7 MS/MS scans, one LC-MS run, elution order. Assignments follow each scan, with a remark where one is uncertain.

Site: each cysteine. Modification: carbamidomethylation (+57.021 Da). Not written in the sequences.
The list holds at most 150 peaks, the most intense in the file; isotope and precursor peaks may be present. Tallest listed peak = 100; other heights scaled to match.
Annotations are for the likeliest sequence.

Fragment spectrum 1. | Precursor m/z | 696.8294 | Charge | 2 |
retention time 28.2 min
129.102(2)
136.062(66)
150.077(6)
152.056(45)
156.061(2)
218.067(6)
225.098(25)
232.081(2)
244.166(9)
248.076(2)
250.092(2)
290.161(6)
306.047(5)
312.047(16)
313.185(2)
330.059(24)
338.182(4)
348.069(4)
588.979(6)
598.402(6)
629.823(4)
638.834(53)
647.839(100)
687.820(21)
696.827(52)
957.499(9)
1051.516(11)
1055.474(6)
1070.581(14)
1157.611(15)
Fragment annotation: 647.839 precursor-H3PO4++, 696.827 precursor++, 225.098 b2, 687.820 precursor-H2O++, 1157.611 y11-H3PO4, 1070.581 y10-H3PO4, 1051.516 b10-H3PO4, 244.166 y2, 957.499 y9-H3PO4, 1055.474 y9, 338.182 b3, 313.185 y3-H3PO4, 129.102 y1-H2O
Proposed sequence: HSLTSQSQIS(+79.97)PK (toss-up) or HSLTSQS(+79.97)QISPK (long shot) or HSLTS(+79.97)QSQISPK (long shot) or HSLT(+79.97)SQSQISPK (long shot)

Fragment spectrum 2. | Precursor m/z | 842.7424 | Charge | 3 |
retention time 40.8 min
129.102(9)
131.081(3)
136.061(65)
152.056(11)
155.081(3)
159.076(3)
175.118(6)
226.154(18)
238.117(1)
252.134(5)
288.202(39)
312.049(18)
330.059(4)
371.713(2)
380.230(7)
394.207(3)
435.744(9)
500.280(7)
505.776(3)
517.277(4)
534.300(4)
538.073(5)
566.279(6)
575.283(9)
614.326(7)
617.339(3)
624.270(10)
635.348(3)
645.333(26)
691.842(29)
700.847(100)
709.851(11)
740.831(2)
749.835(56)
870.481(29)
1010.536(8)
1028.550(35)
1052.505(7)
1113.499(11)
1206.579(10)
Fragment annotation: 700.847 y14-H3PO4++, 749.835 y14++, 288.202 y2, 1028.550 b11, 226.154 int. PK, 1206.579 y12-H3PO4, 624.270 y11++, 575.283 y11-H3PO4++, 1010.536 b11-H2O, 500.280 y4, 1052.505 y10-H3PO4, 614.326 y5, 380.230 int. KPPG, 175.118 y1, 252.134 int. PPG, 517.277 int. PPGPPA, 505.776 b11-H2O++, 635.348 b7, 159.076 b2, 394.207 int. PPAQ, 155.081 int. PG, 131.081 a2, 617.339 b7-H2O, 740.831 y14-H2O++, 238.117 b3-H2O
Proposed sequence: GTPKPPGPPAQPPGPPNAS(+79.97)SNPDLR (toss-up) or GTPKPPGPPAQPPGPPNASS(+79.97)NPDLR (toss-up)

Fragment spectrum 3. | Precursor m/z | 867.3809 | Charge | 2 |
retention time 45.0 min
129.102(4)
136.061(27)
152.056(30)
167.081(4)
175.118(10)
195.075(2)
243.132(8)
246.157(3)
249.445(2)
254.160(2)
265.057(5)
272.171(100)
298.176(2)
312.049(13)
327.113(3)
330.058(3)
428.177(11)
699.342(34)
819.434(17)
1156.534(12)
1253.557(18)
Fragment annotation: 272.171 y2, 699.342 y6, 1156.534 y10, 428.177 int. PQSD, 175.118 y1, 243.132 b2, 265.057 int. PS(+79.97), 254.160 y2-H2O, 298.176 int. SLP
Proposed sequence: LEAPS(+79.97)PCSLPQSDPR (very likely)
Error: -1.1 ppm | Cleavages seen: 5 of 14 | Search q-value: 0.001

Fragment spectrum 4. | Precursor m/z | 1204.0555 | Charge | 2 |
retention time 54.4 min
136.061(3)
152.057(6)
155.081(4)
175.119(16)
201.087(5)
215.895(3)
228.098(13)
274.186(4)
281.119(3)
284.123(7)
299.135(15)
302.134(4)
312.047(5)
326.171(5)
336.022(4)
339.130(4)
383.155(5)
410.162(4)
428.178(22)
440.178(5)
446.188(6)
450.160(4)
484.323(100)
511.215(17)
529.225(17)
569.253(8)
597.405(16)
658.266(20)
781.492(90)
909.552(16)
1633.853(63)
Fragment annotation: 484.323 y4, 781.492 y7, 1633.853 y15-H3PO4, 428.178 b5-H2O, 658.266 b7-H2O, 529.225 b6-H2O, 909.552 y8, 175.119 y1, 597.405 y5, 299.135 b4-H2O, 228.098 b3-H2O, 569.253 int. PVEQD, 284.123 int. TAE-H2O, 446.188 b5, 201.087 int. AE, 326.171 int. EPV, 274.186 y2, 302.134 int. TAE
Proposed sequence: SGTAETEPVEQDSS(+79.97)QPSLPLVR (toss-up) or SGTAETEPVEQDS(+79.97)SQPSLPLVR (toss-up)

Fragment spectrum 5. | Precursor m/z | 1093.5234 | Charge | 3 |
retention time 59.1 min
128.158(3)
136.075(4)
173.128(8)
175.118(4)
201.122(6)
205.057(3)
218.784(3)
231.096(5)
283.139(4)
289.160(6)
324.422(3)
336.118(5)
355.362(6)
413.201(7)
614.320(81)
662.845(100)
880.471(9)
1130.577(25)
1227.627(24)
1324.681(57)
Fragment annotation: 662.845 y12++, 614.320 y11++, 1324.681 y12, 1130.577 y10, 1227.627 y11, 880.471 y16++, 173.128 a2, 413.201 b4-H2O, 201.122 b2, 289.160 y2, 231.096 int. TE, 175.118 y1
Proposed sequence: SLTEISTDFDRSS(+79.97)PPLQPPPVNSLTTENR (toss-up) or SLTEIS(+79.97)TDFDRSSPPLQPPPVNSLTTENR (long shot) or SLTEISTDFDRS(+79.97)SPPLQPPPVNSLTTENR (long shot) or SLT(+79.97)EISTDFDRSSPPLQPPPVNSLTTENR (long shot)

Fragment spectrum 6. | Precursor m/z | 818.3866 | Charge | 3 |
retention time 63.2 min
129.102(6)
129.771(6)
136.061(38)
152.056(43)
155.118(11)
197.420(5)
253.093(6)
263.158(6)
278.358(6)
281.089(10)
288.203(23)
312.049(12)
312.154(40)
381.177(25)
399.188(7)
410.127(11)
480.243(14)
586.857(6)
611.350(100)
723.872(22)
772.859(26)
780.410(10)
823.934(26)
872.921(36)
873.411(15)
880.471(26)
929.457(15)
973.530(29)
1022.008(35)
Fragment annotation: 611.350 y5, 312.154 b3-H3PO4, 872.921 y17++, 973.530 y20-H3PO4++, 772.859 y15++, 880.471 y18-H3PO4++, 823.934 y17-H3PO4++, 288.203 y2, 723.872 y15-H3PO4++, 929.457 y18++, 410.127 b3, 780.410 y16-H3PO4++, 281.089 b2, 399.188 b4-H3PO4, 253.093 a2
Proposed sequence: S(+79.97)LESVLSLGPRPTGGGSS(+79.97)PPEIR (likely) or S(+79.97)LESVLSLGPRPTGGGS(+79.97)SPPEIR (long shot)

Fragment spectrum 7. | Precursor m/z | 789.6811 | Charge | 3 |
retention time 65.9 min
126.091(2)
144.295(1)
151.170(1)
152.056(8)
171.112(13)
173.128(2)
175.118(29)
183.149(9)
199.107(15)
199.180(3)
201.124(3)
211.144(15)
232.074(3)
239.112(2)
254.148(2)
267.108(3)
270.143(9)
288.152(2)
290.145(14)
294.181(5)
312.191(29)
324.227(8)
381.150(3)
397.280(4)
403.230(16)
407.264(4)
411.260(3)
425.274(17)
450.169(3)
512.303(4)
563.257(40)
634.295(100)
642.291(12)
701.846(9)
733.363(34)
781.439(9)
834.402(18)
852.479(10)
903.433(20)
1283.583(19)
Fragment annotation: 634.295 y5, 563.257 y4, 733.363 y6, 175.118 y1, 312.191 b3, 903.433 y8-H3PO4, 425.274 b4, 403.230 y3, 211.144 int. PL, 199.107 b2, 290.145 y2, 171.112 a2, 852.479 b9-H3PO4, 183.149 int. PL-CO, 781.439 b8-H3PO4, 270.143 int. LSS-H2O, 324.227 int. PLL, 294.181 b3-H2O, 512.303 b5, 397.280 a4, 407.264 b4-H2O, 232.074 int. AC, 411.260 int. PLLS, 201.124 int. LS, 288.152 int. LSS, 173.128 int. LS-CO
Proposed sequence: TPLLSSLS(+79.97)ATSNNS(+79.97)TVACIDR (long shot) or TPLLSS(+79.97)LSATSNNS(+79.97)TVACIDR (long shot) or TPLLSSLSATS(+79.97)NNS(+79.97)TVACIDR (long shot) or TPLLSSLSAT(+79.97)SNNS(+79.97)TVACIDR (long shot)

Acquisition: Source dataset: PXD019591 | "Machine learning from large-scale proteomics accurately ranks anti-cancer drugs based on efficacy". The sample was prepared from Homo sapiens. The sample: material: cancer cell line. enzyme=trypsin. The instrument in this experiment was Q Exactive Plus.